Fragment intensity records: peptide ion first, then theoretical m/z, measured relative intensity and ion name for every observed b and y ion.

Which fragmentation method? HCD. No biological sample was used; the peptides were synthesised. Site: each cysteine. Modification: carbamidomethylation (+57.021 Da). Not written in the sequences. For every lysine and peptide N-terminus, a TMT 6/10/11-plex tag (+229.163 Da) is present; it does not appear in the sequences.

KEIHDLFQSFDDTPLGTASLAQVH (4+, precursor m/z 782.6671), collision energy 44
156.077, 29 (y1)
255.145, 9 (y2)
294.218, 1 (b1++)
322.876, 3 (b4+++)
358.739, 8 (b2++)
361.218, 17 (b5+++)
383.204, 3 (y3)
398.913, 4 (b6+++)
415.281, 8 (b3++)
447.936, 1 (b7+++)
454.241, 5 (y4)
483.810, 9 (b4++)
490.622, 1 (b8+++)
541.324, 100 (b5++)
567.325, 2 (y5)
587.428, 3 (b1)
597.866, 30 (b6++)
654.357, 3 (y6)
671.400, 18 (b7++)
716.471, 6 (b2)
725.394, 1 (y7)
735.429, 10 (b8++)
778.945, 2 (b9++)
829.555, 4 (b3)
883.463, 3 (y9)
909.993, 2 (b11++)
966.614, 2 (b4)
967.507, 2 (b12++)
996.547, 2 (y10)
1081.641, 4 (b5)
1093.600, 1 (y11)
1194.725, 1 (b6)

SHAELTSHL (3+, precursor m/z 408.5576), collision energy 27
132.102, 14 (y1)
227.634, 85 (b2++)
263.153, 38 (b3++)
269.161, 36 (y2)
317.202, 12 (b1)
327.674, 100 (b4++)
356.193, 38 (y3)
384.216, 27 (b5++)
434.740, 12 (b6++)
454.261, 97 (b2)
457.241, 31 (y4)
478.256, 11 (b7++)
525.298, 11 (b3)
570.325, 31 (y5)
654.341, 23 (b4)
699.367, 14 (y6)
770.404, 11 (y7)
955.505, 7 (b7)

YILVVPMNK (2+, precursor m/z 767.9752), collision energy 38
359.710, 2 (y4++)
376.276, 13 (y1)
393.234, 48 (b1)
490.319, 13 (y2)
506.318, 41 (b2)
619.402, 56 (b3)
621.359, 4 (y3)
718.412, 100 (y4)
916.549, 11 (y6)
1029.633, 9 (y7)
1142.717, 4 (y8)

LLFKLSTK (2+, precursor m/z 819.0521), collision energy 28
343.254, 100 (b1)
376.276, 55 (y1)
456.338, 76 (b2)
477.323, 29 (y2)
480.836, 8 (b4++)
517.852, 13 (y5++)
537.378, 10 (b5++)
564.355, 69 (y3)
580.894, 11 (b6++)
591.387, 24 (y6++)
603.407, 39 (b3)
631.418, 5 (b7++)
647.929, 48 (y7++)
677.440, 62 (y4)
960.665, 78 (b4)
1034.697, 40 (y5)
1073.749, 50 (b5)
1160.781, 25 (b6)
1181.766, 55 (y6)
1261.828, 16 (b7)
1294.850, 64 (y7)

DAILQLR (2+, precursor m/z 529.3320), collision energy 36
175.119, 95 (y1)
288.203, 10 (y2)
345.197, 43 (b1)
416.234, 42 (b2)
642.402, 100 (b4)
713.467, 87 (y6)
770.461, 81 (b5)
883.545, 18 (b6)

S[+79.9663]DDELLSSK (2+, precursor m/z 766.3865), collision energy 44
376.276, 100 (y1)
397.169, 17 (b1)
463.308, 69 (y2)
512.195, 12 (b2)
550.340, 95 (y3)
627.222, 17 (b3)
663.424, 43 (y4)
756.265, 13 (b4)
776.508, 11 (y5)
905.551, 11 (y6)
1020.577, 13 (y7)

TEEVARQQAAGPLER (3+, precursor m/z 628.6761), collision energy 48
175.119, 100 (y1)
257.653, 2 (y4++)
304.162, 8 (y2)
331.218, 13 (b1)
417.246, 4 (y3)
458.258, 12 (b6++)
460.260, 30 (b2)
514.298, 11 (y4)
522.288, 7 (b7++)
563.310, 1 (y10++)
571.320, 22 (y5)
586.317, 24 (b8++)
589.303, 79 (b3)
598.828, 2 (y11++)
621.836, 16 (b9++)
642.357, 21 (y6)
648.363, 6 (y12++)
657.354, 14 (b10++)
685.865, 32 (b11++)
688.371, 34 (b4)
712.884, 3 (y13++)
713.394, 21 (y7)
734.391, 3 (b12++)
759.409, 16 (b5)
841.453, 10 (y8)
855.455, 3 (b14++)
915.510, 2 (b6)
969.511, 8 (y9)

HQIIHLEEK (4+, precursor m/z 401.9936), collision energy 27
184.118, 20 (b1++)
248.147, 21 (b2++)
286.843, 13 (b5+++)
304.690, 16 (b3++)
317.684, 2 (y3++)
324.538, 5 (b6+++)
361.232, 12 (b4++)
367.229, 52 (b1)
367.552, 29 (b7+++)
374.226, 6 (y4++)
376.276, 71 (y1)
410.566, 6 (b8+++)
429.761, 100 (b5++)
442.756, 22 (y5++)
486.303, 12 (b6++)
495.288, 18 (b2)
499.298, 22 (y6++)
505.318, 90 (y2)
550.824, 4 (b7++)
555.840, 12 (y7++)
608.372, 16 (b3)
619.869, 5 (y8++)
634.361, 50 (y3)
721.456, 40 (b4)
747.445, 13 (y4)

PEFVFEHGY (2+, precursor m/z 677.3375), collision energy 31
182.081, 2 (y1)
239.103, 2 (y2)
376.162, 26 (y3)
456.266, 6 (b2)
505.204, 3 (y4)
558.290, 37 (b7++)
586.801, 22 (b8++)
603.334, 17 (b3)
652.273, 3 (y5)
702.402, 40 (b4)
849.471, 37 (b5)
898.409, 1 (y7)
978.513, 100 (b6)
1115.572, 1 (b7)

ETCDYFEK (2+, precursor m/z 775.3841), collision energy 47
359.213, 73 (b1)
376.276, 44 (y1)
460.260, 22 (b2)
505.318, 17 (y2)
620.291, 10 (b3)
652.387, 14 (y3)
735.318, 100 (b4)
815.450, 9 (y4)
898.381, 12 (b5)
1045.450, 3 (b6)

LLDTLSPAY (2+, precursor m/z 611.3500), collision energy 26
182.081, 5 (y1)
253.118, 4 (y2)
350.171, 48 (y3)
437.203, 7 (y4)
571.365, 5 (b3)
672.413, 9 (b4)
785.497, 22 (b5)
872.529, 100 (b6)
1040.619, 11 (b8)